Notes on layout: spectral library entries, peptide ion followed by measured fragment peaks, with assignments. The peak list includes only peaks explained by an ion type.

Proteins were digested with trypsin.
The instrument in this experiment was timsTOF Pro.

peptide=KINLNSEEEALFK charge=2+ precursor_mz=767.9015
242.183, 0.12 "b2"
294.178, 0.56 "y2"
338.217, 0.09 "b3-H2O"
339.198, 0.24 "b3-NH3"
356.224, 0.12 "b3"
407.260, 0.18 "y3"
441.316, 0.23 "a4"
451.299, 0.06 "b4-H2O"
452.278, 0.08 "b4-NH3"
469.310, 0.42 "b4"
478.297, 0.48 "y4"
529.254, 0.15 "b9++"
564.772, 0.24 "b10++"
566.324, 0.30 "b5-NH3"
583.351, 0.25 "b5"
607.338, 0.27 "y5"
638.804, 0.10 "y11-NH3++"
653.350, 0.08 "b6-NH3"
670.377, 0.13 "b6"
736.385, 0.33 "y6"
758.898, 0.37 "prec-H2O++"
759.390, 0.80 "prec-NH3++"
759.891, 1.00 "prec-NH3++ isotope"
771.427, 0.14 "a7"
782.408, 0.06 "b7-NH3"
799.422, 0.25 "b7"
865.425, 0.31 "y7"
911.435, 0.10 "b8-NH3"
928.459, 0.24 "b8"
952.455, 0.65 "y8"
1049.469, 0.07 "y9-NH3"
1057.508, 0.36 "b9"
1066.495, 0.81 "y9"
1111.516, 0.14 "b10-NH3"
1128.540, 0.70 "b10"
1179.579, 0.35 "y10"
1180.586, 0.36 "y10 isotope"
1241.627, 0.70 "b11"
1293.619, 0.72 "y11"
1388.686, 0.13 "b12"
1406.701, 0.27 "y12"
Confidence in the match: 0.99

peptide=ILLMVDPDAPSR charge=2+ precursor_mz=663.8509
340.258, 0.13 "b3"
344.199, 0.09 "int. LMV"
346.140, 0.06 "int. MVD"
359.196, 0.09 "y3"
430.236, 0.13 "y4"
642.311, 1.00 "y6"
757.333, 0.36 "y7"
856.403, 0.65 "y8"
987.452, 0.18 "y9"
1100.533, 0.19 "y10"
Confidence in the match: 0.99

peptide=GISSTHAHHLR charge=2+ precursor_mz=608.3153
251.150, 0.08 "int. HL"
288.201, 0.12 "y2"
346.159, 0.08 "int. HAH"
425.257, 0.19 "y3"
436.235, 0.15 "y7++"
523.259, 0.61 "y9++"
545.290, 0.08 "y4-NH3"
555.282, 0.15 "a6"
562.316, 0.70 "y4"
583.278, 0.24 "b6"
599.308, 0.26 "prec-H2O++"
633.349, 1.00 "y5"
654.320, 0.15 "b7"
763.372, 0.08 "a8"
770.406, 0.83 "y6"
791.368, 0.30 "b8"
871.447, 0.26 "y7"
872.449, 0.26 "y7 isotope"
928.429, 0.23 "b9"
958.508, 0.07 "y8"
1041.513, 0.15 "b10"
1045.517, 0.54 "y9"
Confidence in the match: 0.99